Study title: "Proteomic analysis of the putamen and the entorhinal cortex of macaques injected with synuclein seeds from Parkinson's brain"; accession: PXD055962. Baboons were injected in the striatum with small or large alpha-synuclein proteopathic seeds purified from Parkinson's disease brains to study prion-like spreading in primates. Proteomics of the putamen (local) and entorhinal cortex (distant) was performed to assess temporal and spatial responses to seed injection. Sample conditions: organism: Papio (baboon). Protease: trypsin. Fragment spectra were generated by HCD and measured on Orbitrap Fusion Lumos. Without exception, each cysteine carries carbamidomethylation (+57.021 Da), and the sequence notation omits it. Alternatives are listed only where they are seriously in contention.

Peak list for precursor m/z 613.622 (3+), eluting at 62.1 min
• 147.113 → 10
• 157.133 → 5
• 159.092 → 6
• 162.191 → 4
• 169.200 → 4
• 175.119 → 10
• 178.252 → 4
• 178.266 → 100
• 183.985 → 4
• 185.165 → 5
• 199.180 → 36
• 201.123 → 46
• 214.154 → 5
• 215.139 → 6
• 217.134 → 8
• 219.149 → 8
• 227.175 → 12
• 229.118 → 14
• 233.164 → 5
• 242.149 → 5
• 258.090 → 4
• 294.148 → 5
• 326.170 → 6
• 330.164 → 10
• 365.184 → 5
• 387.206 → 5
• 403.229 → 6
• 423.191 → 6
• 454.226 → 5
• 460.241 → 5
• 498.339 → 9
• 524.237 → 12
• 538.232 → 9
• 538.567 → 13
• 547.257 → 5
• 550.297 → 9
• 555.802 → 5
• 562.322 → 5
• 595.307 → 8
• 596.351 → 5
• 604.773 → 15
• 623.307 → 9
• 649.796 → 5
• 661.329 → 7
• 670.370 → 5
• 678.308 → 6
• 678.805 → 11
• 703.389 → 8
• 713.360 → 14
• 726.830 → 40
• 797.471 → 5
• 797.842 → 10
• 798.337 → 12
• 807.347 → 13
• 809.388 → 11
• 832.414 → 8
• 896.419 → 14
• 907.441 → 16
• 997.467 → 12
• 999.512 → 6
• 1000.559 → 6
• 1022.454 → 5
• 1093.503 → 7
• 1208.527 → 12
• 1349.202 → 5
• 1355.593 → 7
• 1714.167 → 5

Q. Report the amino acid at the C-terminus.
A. Residue: arginine (R).

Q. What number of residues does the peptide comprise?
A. It contains 15 residues.

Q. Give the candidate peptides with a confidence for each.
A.
  ILCPFDADGHYFIDR: very high

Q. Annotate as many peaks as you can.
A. 175.119: y1; 403.229: y3; 550.297: y4; 713.360: y5; 907.441: y7; 454.226: y7^2; 1093.503: y9; 547.257: y9^2; 1208.527: y10; 604.773: y10^2; 1355.593: y11; 678.308: y11^2; 726.830: y12^2; 538.232: y13^3; 227.175: b2; 387.206: b3; 832.414: y6-H2O; 797.842: y13-H2O^2; 798.337: y13-NH3^2; 199.180: a2; 538.567: y13^3 isotope
Probably mixed in: DLTSWVTEM(+15.99)K (2+), giving 147.113: y1; 229.118: b2; 294.148: y2; 330.164: b3; 423.191: y3; 524.237: y4; 623.307: y5; 809.388: y6; 896.419: y7; 997.467: y8